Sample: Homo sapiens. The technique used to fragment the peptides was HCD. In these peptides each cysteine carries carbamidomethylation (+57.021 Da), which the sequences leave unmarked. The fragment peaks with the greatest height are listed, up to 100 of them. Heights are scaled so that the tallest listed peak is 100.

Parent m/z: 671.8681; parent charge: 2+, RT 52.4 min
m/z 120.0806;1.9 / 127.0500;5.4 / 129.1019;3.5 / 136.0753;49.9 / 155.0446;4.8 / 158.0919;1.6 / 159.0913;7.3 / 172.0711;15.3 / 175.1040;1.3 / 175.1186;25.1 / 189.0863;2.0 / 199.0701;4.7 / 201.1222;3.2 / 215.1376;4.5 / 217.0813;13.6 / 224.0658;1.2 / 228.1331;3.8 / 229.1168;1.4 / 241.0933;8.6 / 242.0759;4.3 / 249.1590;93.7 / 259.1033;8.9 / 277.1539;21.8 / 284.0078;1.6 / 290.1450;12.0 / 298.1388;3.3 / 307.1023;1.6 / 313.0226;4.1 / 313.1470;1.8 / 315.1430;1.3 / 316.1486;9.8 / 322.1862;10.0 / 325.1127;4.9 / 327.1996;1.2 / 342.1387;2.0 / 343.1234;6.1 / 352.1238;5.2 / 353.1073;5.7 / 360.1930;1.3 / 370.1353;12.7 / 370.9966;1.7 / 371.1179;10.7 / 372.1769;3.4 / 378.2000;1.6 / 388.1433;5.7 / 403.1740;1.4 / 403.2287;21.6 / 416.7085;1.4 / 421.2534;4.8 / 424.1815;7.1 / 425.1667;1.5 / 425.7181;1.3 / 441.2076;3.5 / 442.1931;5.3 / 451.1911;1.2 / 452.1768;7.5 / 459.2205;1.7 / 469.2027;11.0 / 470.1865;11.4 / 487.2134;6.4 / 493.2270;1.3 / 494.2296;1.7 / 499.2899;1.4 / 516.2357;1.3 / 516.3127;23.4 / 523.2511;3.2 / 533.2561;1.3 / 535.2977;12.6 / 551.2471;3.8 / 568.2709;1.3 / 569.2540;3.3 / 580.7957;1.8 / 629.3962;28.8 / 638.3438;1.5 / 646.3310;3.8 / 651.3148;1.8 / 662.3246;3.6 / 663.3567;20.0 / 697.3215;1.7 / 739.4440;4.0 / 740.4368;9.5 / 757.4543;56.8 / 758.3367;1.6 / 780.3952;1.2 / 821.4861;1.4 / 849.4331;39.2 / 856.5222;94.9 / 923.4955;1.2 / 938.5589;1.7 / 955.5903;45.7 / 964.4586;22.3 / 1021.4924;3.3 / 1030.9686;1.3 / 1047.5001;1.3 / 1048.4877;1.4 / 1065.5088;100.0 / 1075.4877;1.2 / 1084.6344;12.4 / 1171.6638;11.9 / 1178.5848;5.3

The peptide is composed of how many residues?
Residues: 12.

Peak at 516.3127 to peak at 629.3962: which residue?
A difference of 113.0835 is observed; it matches leucine or isoleucine (L/I), residue mass 113.0841.

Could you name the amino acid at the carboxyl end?
Arginine, i.e. R.

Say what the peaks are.
175.1186 is y1 +R; 290.1450 is y2 +D; 403.2287 is y3 +L; 516.3127 is y4 +L; 629.3962 is y5 +L; 757.4543 is y6 +Q; 856.5222 is y7 +V; 955.5903 is y8 +V; 1084.6344 is y9 +E; 1171.6638 is y10 +S; 172.0711 is b2 +GN; 259.1033 is b3 +S; 388.1433 is b4 +E; 487.2134 is b5 +V; 158.0919 is y1-17; 499.2899 is y4-17; 739.4440 is y6-18; 938.5589 is y8-17; 155.0446 is b2-17; 241.0933 is b3-18; 242.0759 is b3-17; 370.1353 is b4-18; 371.1179 is b4-17; 469.2027 is b5-18; 470.1865 is b5-17; 568.2709 is b6-18; 569.2540 is b6-17; 459.2205 is a5; 663.3567 is p-17^2; 189.0863 is int. SE-28; 199.0701 is int. SE-18; 201.1222 is int. EV-28; 217.0813 is int. SE; 228.1331 is int. VQ; 229.1168 is int. EV; 298.1388 is int. SEV-18; 316.1486 is int. SEV; 327.1996 is int. VVQ

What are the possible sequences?
GNSEVVQLLLDR (99%)

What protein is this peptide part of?
POTE ankyrin domain family member B2 (POTEB2, H3BUK9), residues 147 to 158 (not unique: other genes encoding it, 4).

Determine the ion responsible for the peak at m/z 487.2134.
The m/z 487.2134 peak is b5, meaning the first 5 residues (GNSEV), charge 1+.